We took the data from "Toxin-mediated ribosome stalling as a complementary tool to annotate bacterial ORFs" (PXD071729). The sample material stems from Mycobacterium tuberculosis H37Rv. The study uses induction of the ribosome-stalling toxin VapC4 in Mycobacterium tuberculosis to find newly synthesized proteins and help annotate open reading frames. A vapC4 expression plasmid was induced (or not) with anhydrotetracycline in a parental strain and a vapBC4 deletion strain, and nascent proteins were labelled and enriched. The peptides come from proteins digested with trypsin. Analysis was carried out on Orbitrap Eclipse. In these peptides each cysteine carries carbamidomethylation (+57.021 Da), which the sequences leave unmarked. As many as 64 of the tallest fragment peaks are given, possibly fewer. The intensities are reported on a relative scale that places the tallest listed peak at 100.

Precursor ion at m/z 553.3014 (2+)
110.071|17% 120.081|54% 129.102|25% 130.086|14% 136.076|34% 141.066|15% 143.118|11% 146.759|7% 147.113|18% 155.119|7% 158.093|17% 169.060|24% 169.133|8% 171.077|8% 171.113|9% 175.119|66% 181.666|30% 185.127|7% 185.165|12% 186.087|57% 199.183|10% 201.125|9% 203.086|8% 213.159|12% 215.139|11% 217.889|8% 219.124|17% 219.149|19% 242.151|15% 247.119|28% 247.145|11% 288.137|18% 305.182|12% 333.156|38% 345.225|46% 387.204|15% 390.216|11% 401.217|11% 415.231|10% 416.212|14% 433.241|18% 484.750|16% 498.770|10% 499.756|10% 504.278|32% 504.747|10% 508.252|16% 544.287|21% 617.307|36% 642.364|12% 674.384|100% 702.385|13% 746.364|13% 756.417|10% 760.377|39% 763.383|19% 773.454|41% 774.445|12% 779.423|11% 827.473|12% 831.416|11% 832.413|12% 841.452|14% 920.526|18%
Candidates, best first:
1. ANFVGLAQGTK (confidence 0.90)
PTMs: none
Theoretical neutral mass: 1104.5928 Da
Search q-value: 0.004
Protein's organism: Mycobacterium tuberculosis
Identified fragments:
110.071|17%[unknown] 120.081|54%[imm(F)] 129.102|25%[y_1-H2O] 130.086|14%[y_1-NH3] 136.076|34%[unknown] 141.066|15%[unknown] 143.118|11%[unknown] 146.759|7%[unknown] 147.113|18%[y_1] 155.119|7%[unknown] 158.093|17%[a_2] 169.060|24%[b_2-NH3] 169.133|8%[unknown] 171.077|8%[unknown] 171.113|9%[unknown] 175.119|66%[unknown] 181.666|30%[unknown] 185.127|7%[unknown] 185.165|12%[unknown] 186.087|57%[b_2] 199.183|10%[unknown] 201.125|9%[unknown] 203.086|8%[unknown] 213.159|12%[unknown] 215.139|11%[unknown] 217.889|8%[unknown] 219.124|17%[unknown] 219.149|19%[unknown] 242.151|15%[int(GLA)] 247.119|28%[unknown] 247.145|11%[unknown] 288.137|18%[unknown] 305.182|12%[y_3] 333.156|38%[b_3] 345.225|46%[unknown] 387.204|15%[unknown] 390.216|11%[unknown] 401.217|11%[unknown] 415.231|10%[y_4-H2O] 416.212|14%[y_4-NH3] 433.241|18%[y_4] 484.750|16%[unknown] 498.770|10%[unknown] 499.756|10%[unknown] 504.278|32%[y_5] 504.747|10%[unknown] 508.252|16%[unknown] 544.287|21%[unknown] 617.307|36%[unknown] 642.364|12%[unknown] 674.384|100%[y_7] 702.385|13%[unknown] 746.364|13%[unknown] 756.417|10%[unknown] 760.377|39%[unknown] 763.383|19%[unknown] 773.454|41%[y_8] 774.445|12%[unknown] 779.423|11%[unknown] 827.473|12%[unknown] 831.416|11%[unknown] 832.413|12%[unknown] 841.452|14%[unknown] 920.526|18%[y_9]